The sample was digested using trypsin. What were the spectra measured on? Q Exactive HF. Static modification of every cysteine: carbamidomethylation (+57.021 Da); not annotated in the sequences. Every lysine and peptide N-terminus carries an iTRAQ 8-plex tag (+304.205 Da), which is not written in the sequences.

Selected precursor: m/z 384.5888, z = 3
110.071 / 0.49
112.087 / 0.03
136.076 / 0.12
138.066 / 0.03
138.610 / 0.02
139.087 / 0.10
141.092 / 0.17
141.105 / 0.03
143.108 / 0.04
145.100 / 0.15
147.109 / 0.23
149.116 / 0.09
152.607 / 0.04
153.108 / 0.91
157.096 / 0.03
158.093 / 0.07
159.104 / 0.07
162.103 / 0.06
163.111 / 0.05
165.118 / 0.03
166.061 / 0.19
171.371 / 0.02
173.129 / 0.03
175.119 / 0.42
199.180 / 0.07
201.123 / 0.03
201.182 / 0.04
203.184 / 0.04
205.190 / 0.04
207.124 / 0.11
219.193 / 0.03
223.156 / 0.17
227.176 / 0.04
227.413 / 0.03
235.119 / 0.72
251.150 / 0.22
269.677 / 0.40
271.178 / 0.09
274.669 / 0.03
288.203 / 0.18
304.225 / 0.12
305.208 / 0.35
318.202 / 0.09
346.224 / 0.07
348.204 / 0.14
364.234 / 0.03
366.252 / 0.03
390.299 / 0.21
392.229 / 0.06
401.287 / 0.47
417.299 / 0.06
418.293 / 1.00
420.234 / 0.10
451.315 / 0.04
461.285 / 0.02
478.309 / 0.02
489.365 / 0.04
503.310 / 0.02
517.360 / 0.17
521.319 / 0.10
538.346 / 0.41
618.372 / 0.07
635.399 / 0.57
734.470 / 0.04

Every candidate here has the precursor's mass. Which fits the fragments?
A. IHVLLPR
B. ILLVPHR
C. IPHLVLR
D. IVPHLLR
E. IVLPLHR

(D)

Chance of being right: 0.99
Ion assignments: y1 175.119, y2 288.203, y3 401.287, y4 538.346, y4 2+ 269.677, y5 635.399, y5 2+ 318.202, y6 734.470, b1 418.293, b2 517.360, y1-NH3 158.093, y2-NH3 271.178, y4-NH3 521.319, y5-NH3 618.372, a1 390.299, int(LL-CO) 199.180, int(PH-CO) 207.124, int(HL-CO) 223.156, int(LL) 227.176, int(PH) 235.119, int(HL) 251.150, int(PHL) 348.204, int(HLL) 364.234, int(PHLL) 461.285, immonium H 110.071, immonium R-NH3 112.087